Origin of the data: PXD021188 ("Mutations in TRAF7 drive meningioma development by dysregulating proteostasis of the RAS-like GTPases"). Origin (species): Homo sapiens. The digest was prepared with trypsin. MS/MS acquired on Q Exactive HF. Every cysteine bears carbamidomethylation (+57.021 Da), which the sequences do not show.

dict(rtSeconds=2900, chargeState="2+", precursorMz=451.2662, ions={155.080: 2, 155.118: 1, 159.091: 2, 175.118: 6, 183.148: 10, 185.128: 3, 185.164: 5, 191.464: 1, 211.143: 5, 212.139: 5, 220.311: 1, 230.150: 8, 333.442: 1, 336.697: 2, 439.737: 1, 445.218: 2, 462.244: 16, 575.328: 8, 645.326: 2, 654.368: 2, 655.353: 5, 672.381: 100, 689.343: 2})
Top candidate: TKPIWTR (confidence 0.99)
Modifications: none
Mass error: -0.3 ppm
Intensity explained: 89%
Bond coverage: 4 of 6
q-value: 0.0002
Neutral mass: 900.518 Da
Peak labels: immonium W 159.091, y1 175.118, int(PI-28) 183.148, int(PI) 211.143, b2-18 212.139, b2 230.150, y5^2 336.697, y3-17 445.218, y3 462.244, y4 575.328, y5-18 654.368, y5-17 655.353, y5 672.381